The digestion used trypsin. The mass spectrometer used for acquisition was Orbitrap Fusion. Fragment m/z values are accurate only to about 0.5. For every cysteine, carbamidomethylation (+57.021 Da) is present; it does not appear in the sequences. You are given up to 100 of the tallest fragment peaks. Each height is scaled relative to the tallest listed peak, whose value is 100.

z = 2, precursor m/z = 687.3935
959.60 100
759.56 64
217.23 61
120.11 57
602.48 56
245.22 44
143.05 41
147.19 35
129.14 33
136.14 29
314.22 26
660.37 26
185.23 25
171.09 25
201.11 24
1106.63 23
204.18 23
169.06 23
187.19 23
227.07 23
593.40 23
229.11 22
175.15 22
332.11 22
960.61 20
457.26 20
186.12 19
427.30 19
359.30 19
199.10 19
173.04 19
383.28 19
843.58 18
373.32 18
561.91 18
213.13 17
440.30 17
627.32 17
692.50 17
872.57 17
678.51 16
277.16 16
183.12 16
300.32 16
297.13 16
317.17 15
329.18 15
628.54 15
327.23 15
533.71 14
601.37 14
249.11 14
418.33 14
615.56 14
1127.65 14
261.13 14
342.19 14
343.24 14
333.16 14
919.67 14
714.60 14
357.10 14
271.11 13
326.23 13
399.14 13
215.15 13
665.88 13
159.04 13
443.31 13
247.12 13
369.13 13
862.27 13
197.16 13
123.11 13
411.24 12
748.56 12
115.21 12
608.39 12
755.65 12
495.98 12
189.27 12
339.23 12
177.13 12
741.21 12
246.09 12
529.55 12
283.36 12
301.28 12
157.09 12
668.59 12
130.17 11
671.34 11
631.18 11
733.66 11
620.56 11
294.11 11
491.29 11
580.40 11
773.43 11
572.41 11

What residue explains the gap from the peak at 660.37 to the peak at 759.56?
The residue matching the gap of 99.19 is valine (V), residue mass 99.07.

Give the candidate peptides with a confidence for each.
1. GLPFSIVNQTLGK	99%

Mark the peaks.
120.11 → imm(F)
129.14 → y1-18
143.05 → a2
147.19 → y1
171.09 → b2
187.19 → y2-17
204.18 → y2
317.17 → y3
418.33 → y4
602.48 → y11^2
660.37 → y6
678.51 → precursor-18^2
759.56 → y7
872.57 → y8
959.60 → y9
960.61 → y9 isotope
1106.63 → y10

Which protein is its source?
DNA-directed RNA polymerase subunit beta' (rpoC, P57145), residues 586 to 598.

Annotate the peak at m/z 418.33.
At m/z 418.33 the ion is y4, which denotes the last 4 residues (TLGK), charge 1+.